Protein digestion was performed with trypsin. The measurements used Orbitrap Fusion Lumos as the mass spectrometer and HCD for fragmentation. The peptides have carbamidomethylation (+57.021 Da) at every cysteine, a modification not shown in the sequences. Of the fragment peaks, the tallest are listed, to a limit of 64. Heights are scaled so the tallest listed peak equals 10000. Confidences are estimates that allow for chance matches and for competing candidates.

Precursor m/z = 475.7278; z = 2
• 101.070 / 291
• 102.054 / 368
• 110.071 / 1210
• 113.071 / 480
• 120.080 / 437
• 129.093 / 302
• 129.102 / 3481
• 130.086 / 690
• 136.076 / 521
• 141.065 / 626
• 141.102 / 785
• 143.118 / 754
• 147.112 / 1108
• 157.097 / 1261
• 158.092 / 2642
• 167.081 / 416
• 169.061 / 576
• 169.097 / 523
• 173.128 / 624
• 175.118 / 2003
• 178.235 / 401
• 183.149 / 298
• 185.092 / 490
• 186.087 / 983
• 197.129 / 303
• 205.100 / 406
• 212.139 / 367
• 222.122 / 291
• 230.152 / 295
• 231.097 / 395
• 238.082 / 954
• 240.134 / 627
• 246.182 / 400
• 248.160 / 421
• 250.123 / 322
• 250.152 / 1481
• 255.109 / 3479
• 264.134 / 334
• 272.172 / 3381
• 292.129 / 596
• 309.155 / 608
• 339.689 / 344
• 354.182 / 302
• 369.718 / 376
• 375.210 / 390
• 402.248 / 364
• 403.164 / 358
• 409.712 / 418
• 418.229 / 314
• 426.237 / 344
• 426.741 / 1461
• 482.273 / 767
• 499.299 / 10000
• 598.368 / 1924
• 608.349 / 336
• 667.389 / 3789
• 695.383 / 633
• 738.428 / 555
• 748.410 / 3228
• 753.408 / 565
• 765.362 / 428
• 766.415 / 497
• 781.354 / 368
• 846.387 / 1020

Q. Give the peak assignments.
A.
mz,ion
175.118,y1 +R
402.248,y3 +NL
499.299,y4 +P
250.152,y4^2+
598.368,y5 +V
765.362,y6 +S[+79.9663]
186.087,b2 +NA
482.273,y4-17
667.389,y6-98
738.428,y7-98
369.718,y7-98^2+
169.061,b2-17
255.109,b3-98
354.182,b4-98
158.092,a2
426.741,precursor-98^2+
197.129,VP internal

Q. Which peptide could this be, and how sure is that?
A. NAS[+79.9663]VPNLR (0.99)

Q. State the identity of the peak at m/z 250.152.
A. m/z 250.152 is y4^2+: the last 4 residues (PNLR), charge 2+.

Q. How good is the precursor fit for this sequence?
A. Error in ppm: +2.9 (calculated m/z 475.7264).

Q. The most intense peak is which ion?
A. The m/z 499.299 peak is y4, meaning the last 4 residues (PNLR), charge 1+.